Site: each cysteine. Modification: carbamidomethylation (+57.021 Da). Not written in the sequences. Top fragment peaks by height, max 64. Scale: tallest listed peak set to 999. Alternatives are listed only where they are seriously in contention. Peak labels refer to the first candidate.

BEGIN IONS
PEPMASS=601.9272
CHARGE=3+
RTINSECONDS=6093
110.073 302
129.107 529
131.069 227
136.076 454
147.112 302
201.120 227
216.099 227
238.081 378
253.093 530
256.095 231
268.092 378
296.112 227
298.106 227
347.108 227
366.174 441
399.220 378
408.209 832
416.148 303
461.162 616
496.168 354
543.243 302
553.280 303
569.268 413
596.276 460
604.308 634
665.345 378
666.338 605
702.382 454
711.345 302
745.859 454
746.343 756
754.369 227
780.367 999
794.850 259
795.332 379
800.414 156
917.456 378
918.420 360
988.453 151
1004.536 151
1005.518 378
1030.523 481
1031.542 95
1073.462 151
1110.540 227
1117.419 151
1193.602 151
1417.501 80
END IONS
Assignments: y8 780.367 | y4 408.209 | y10 1030.523 | imm Y 136.076 | y14-98^2 745.859 | precursor-98^3 569.268 | y7 665.345 | imm H 110.073 | y1 147.112 | y13^2 711.345 | y14^2 794.850 | b2 216.099 | y11 1193.602
Call: SQS[+79.9663]NNYLHDASVSSSK
Assignment confidence: 0.85
Other candidates: other, probability 0.15
PTMs: phosphorylation on S3
Error: +6.9 ppm
Order not fixed by the main ion series: S1-Q2, L7-H8, A10-V12

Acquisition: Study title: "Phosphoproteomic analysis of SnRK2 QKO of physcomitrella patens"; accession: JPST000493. Experimental condition: organism: Physcomitrella patens. The proteins were cleaved with trypsin. Measured on TripleTOF 5600.